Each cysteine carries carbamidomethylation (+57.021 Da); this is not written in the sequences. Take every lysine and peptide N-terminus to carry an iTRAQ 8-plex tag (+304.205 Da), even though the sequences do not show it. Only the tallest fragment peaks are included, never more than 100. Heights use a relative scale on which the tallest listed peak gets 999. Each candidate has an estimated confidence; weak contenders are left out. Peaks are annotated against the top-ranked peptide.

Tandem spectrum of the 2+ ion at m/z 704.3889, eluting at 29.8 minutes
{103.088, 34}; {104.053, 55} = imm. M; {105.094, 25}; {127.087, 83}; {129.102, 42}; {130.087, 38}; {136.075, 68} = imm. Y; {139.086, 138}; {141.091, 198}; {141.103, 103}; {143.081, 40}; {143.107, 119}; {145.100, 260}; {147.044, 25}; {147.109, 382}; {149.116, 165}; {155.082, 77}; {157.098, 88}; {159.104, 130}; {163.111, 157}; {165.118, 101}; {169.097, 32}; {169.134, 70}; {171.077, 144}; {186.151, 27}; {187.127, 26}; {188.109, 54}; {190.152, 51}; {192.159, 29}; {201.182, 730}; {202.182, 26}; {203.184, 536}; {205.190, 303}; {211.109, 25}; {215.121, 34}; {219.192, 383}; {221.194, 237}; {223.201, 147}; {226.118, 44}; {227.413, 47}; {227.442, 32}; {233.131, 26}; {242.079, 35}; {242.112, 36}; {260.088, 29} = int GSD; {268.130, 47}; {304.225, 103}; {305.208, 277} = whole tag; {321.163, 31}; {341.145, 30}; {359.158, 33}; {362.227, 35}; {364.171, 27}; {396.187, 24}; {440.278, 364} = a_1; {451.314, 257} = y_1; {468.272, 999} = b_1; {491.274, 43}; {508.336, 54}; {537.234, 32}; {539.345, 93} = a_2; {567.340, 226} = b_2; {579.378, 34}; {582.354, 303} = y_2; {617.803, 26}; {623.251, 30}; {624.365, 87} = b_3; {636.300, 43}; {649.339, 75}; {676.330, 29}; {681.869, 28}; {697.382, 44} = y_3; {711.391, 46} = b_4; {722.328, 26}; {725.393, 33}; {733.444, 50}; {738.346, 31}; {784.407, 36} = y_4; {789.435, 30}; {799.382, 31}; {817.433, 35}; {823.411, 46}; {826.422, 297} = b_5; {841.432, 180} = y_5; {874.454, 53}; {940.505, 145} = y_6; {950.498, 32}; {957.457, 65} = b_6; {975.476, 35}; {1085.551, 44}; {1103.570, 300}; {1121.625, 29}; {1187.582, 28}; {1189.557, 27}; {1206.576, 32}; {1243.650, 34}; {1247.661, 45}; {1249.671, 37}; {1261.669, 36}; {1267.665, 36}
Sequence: YVGSDMK [near certain]
Modified residues: only the fixed ones | Elemental formula: C48[13C]14H102N14[15N]2O18S | Calculated monoisotopic mass: 1406.7689 Da | Precursor error: -4.0 ppm | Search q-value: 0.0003 | Observed mass: 1406.763 Da | Order taken from the database: none

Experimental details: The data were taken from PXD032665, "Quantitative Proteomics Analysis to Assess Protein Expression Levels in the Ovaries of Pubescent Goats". The material is from Capra hircus. Recorded for this sample: strain: Anhui white goat; material: ovary; itraq mix: prepubertal and pubertal ovaries. Protein digestion was performed with trypsin. The mass spectrometer was Q Exactive HF.